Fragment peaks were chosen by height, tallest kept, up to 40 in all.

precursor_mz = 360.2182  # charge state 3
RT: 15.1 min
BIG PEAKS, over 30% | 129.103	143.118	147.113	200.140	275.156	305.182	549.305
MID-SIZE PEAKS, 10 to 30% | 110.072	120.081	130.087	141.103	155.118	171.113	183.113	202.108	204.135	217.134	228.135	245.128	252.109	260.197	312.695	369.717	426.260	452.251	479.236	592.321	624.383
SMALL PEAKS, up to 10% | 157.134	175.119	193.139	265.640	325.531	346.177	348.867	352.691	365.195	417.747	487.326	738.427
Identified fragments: 110.072 H immonium, 129.103 y1-H2O, 130.087 y1-NH3, 147.113 y1, 200.140 a2, 228.135 b2, 260.197 y2, 312.695 y5 2+, 365.195 LNH internal, 369.717 y6 2+, 417.747 y7-NH3 2+, 426.260 y7 2+, 479.236 LNHN internal, 487.326 y4, 592.321 b5, 624.383 y5, 738.427 y6
Putative peptide: NILNHNILK (prob. 99%)
Chemical formula: C48H83N15O13
Calculated monoisotopic mass: 1077.6295 Da
Intensity explained: 40%
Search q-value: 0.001
Taxon: Plasmodium falciparum

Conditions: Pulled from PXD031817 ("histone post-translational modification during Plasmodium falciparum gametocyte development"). Sample from Plasmodium falciparum 3D7. Proteolysis: trypsin. Instrument used: Q Exactive Plus.